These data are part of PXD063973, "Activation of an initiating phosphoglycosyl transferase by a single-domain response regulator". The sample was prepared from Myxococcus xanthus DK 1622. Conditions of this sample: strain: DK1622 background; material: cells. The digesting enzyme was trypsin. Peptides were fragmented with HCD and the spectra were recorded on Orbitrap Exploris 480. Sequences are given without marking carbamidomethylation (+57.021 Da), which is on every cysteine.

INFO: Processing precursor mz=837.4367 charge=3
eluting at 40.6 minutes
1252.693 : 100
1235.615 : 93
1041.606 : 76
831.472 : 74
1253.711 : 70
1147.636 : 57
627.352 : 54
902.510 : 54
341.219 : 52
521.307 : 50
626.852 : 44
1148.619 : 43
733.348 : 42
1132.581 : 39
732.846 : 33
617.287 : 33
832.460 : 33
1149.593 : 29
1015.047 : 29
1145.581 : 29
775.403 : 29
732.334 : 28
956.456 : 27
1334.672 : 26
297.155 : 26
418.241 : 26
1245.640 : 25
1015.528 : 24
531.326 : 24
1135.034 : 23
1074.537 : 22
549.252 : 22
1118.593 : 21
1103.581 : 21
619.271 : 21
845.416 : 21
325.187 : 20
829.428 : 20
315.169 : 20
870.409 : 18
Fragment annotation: y4 418.241; y5 +L 531.326; y9 831.472; y11 +PL 1041.606; y11 2+ 521.307; y13 +PN 1252.693; y13 2+ 626.852; b4 315.169; b8 627.352; b4-H2O 297.155; b10-H2O 870.409; NPL internal 325.187
Call: AATALGAATCWLAPNPLSAAALSVGR (0.90)
Chemical formula: C110H180N32O33S
Monoisotopic mass: 2509.3111 Da
Precursor mass error: -9.1 ppm
Backbone bonds with an ion: 7 of 25
Protein: Fatty acid desaturase family protein (MXAN_3390, Q1D6Y6)
Measured neutral mass: 2509.288 Da